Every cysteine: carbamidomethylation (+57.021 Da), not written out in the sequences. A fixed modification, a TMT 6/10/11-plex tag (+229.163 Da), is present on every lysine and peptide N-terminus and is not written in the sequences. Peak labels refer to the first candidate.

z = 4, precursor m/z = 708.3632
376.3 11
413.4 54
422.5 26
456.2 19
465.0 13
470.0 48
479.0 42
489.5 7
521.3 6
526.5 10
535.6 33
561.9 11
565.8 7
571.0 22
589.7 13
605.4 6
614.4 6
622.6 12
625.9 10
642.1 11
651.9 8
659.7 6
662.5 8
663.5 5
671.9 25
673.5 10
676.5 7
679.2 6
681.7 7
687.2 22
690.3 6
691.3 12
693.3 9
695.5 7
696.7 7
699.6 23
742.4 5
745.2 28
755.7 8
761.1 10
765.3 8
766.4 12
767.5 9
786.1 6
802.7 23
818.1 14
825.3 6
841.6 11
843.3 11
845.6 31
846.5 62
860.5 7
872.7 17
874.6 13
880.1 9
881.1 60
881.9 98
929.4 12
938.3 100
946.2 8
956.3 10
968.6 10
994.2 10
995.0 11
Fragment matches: y10²⁺ (565.8), y11²⁺ +L (622.6), y14²⁺ +NFV (802.7), y16²⁺ +AS (881.9), y17²⁺ +I (938.3), y17³⁺ (625.9), y18²⁺ +L (995.0), b5 (742.4), b6 +T (843.3), b6²⁺ (422.5), b7 +L (956.3), b7²⁺ (479.0), b9²⁺ +IA (571.0), b10²⁺ +S (614.4), b6-H2O (825.3), y14³⁺ or b8²⁺ (535.6), b12²⁺ or y13²⁺ (745.2)
Candidate: HTCGGTLIASNFVLTAAHCISNTR
Match confidence: strong
Formula: C117[13C]4H197N36[15N]O37S2 | Calculated monoisotopic mass: 2829.4217 Da | Backbone bonds with an ion: 8 of 23 | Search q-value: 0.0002 | Stretches of unproven order: H1-G5, N11-V13, T15-R24

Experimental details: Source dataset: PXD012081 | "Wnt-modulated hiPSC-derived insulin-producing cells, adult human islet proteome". Sample: Homo sapiens. Recorded for this sample: run type: fraction series; material: hiPSC-derived pancreatic endocrine cells and adult pancreatic islets (mixed in TMT pool); extract: basic pH reversed-phase peptide fraction. The proteins underwent trypsin digestion. Setup: Orbitrap Fusion, CID. Fragments were measured at unit resolution, so match them within 0.5 m/z.